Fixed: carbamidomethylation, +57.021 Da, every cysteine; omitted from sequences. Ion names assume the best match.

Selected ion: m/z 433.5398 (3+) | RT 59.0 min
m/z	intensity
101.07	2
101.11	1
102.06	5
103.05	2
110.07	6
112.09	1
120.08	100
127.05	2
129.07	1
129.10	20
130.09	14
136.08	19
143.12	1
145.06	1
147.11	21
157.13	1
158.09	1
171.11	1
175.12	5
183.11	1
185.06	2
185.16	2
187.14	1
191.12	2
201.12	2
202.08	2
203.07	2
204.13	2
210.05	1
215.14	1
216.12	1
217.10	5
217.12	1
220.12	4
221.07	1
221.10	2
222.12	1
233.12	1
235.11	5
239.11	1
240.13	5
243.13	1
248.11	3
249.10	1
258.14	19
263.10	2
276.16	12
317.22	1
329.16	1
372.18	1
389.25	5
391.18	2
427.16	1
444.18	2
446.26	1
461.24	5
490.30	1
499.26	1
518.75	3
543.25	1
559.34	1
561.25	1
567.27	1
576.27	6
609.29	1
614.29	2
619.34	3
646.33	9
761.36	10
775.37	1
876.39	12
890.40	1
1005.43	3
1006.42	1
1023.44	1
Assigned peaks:
147.11 → y1 +K
276.16 → y2 +E
391.18 → y3 +D
609.29 → y5 +AF
461.24 → y8²⁺ +GRV
518.75 → y9²⁺ +D
576.27 → y10²⁺ +D
263.10 → b2 +FD
761.36 → b7
1023.44 → b9 +FD
129.10 → y1-H2O
130.09 → y1-NH3
258.14 → y2-H2O
567.27 → y10-H2O²⁺
1006.42 → b9-NH3
235.11 → a2
143.12 → int. VA-CO
171.11 → int. VA
329.16 → int. DGR
444.18 → int. DDGR
101.11 → K immonium
102.06 → E immonium
112.09 → R-NH3 immonium
120.08 → F immonium
Peptide call: FDDGRVAFDEK (almost certain, 99%)
Explained intensity: 64% | Protein match: Protein disulfide-isomerase 2 (pdi-2, Q17770) | Protein positions: 205-215 | Species: Caenorhabditis elegans | Measured neutral mass: 1297.598 Da | Order not fixed by the main ion series: G4-V6

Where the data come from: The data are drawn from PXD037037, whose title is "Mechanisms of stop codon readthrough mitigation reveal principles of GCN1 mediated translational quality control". Organisms in this study: Caenorhabditis elegans and Homo sapiens. The sample was digested using trypsin. Instrument: Q Exactive HF; fragmentation: HCD.